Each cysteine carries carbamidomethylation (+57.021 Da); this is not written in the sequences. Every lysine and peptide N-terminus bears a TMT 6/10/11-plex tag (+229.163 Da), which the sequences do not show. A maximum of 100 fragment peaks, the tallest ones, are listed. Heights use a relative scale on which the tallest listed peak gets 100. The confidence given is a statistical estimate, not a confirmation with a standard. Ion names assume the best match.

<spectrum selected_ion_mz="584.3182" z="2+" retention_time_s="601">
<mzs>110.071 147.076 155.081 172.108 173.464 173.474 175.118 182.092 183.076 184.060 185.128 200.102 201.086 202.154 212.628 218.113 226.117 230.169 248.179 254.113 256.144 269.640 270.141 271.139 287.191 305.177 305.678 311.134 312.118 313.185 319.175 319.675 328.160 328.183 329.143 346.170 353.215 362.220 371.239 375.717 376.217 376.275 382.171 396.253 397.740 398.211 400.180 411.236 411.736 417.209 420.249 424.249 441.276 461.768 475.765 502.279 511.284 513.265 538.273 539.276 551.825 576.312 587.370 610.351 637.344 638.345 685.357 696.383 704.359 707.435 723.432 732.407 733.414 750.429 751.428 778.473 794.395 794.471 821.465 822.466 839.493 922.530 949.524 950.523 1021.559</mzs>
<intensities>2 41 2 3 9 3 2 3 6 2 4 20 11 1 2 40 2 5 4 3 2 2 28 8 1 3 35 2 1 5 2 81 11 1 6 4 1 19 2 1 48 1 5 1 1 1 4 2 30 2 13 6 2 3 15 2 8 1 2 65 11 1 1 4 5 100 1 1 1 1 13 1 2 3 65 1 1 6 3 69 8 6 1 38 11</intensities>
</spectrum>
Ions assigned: [(110.071, "imm(H)"), (147.076, "y1"), (185.128, "int IA"), (200.102, "y2-H2O"), (201.086, "y2-NH3"), (218.113, "y2"), (230.169, "whole tag"), (271.139, "int AQA"), (287.191, "b1"), (313.185, "int IAQ"), (319.675, "b4++"), (328.160, "y3-H2O"), (328.183, "int DVI"), (329.143, "y3-NH3"), (346.170, "y3"), (376.217, "b5++"), (396.253, "a2"), (400.180, "y4-NH3"), (411.736, "b6++"), (417.209, "y4"), (424.249, "b2"), (475.765, "b7++"), (502.279, "b8-H2O++"), (511.284, "b8++"), (513.265, "y5-NH3"), (539.276, "b3"), (610.351, "a4"), (638.345, "b4"), (723.432, "a5"), (733.414, "b5-H2O"), (751.428, "b5"), (794.471, "a6"), (822.466, "b6"), (922.530, "a7"), (950.523, "b7"), (1021.559, "b8")]
Sequence: GHDVIAQAQ
Confidence in the match: 0.99
Chemical formula: C47[13C]4H83N14[15N]O16 | Precursor error: -2.4 ppm | Intensity explained: 78% | Organism: Chaetomium thermophilum | Precursor neutral mass: 1166.622 Da

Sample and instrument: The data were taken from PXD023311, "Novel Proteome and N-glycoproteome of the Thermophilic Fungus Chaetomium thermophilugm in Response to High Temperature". Sample species: Thermochaetoides thermophila. Sample conditions: strain: CGMCC 3.17990; material: mycelium; medium: CCM medium; time: 3 days growth; temperature: 30, 50 and 55 °C mixed in one TMT set; fraction: 7. Proteolysis was carried out with trypsin. Instrument and fragmentation method: Q Exactive Plus, HCD.